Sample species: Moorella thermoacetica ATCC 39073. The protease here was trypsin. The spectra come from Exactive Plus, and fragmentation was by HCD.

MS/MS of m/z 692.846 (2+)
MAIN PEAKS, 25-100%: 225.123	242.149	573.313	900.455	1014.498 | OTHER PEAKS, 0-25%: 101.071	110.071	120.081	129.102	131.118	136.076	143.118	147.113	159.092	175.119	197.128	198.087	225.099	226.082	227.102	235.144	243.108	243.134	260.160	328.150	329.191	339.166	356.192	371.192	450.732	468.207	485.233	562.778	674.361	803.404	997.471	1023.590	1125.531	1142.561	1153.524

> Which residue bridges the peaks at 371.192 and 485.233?
Taking the difference yields 114.041, in agreement with asparagine (N), residue mass 114.043.

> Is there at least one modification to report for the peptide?
Yes, it is modified: acetylation on the N-terminus.

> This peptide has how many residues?
Number of residues: 12.

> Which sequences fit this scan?
[Acetyl]-SIQNPETPFGPR
Probability: 0.99
Next best: nothing close

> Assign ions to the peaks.
m/z 900.46: y8+
m/z 225.12: b2-H2O+
m/z 1014.50: y9+
m/z 573.31: y5+
m/z 242.15: internal IQ
m/z 674.36: y6+
m/z 243.11: internal QN
m/z 101.07: imm. Q
m/z 243.13: b2+
m/z 175.12: y1+
m/z 120.08: imm. F
m/z 450.73: y8++
m/z 371.19: b3+
m/z 356.19: internal IQN
m/z 803.40: y7+
m/z 329.19: y3+
m/z 997.47: y9-NH3+
m/z 485.23: b4+
m/z 1142.56: y10+
m/z 1125.53: y10-NH3+
m/z 468.21: b4-NH3+
m/z 227.10: internal PE
m/z 328.15: internal PET
m/z 562.78: y10-H2O++

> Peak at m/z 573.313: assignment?
mz=573.313; ion=y5+; description=the last 5 residues (PFGPR), charge 1+

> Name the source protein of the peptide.
Major facilitator superfamily MFS_1 (Moth_1590, Q2RI43), residues 2 to 13; the same sequence is also encoded elsewhere (other genes: 1).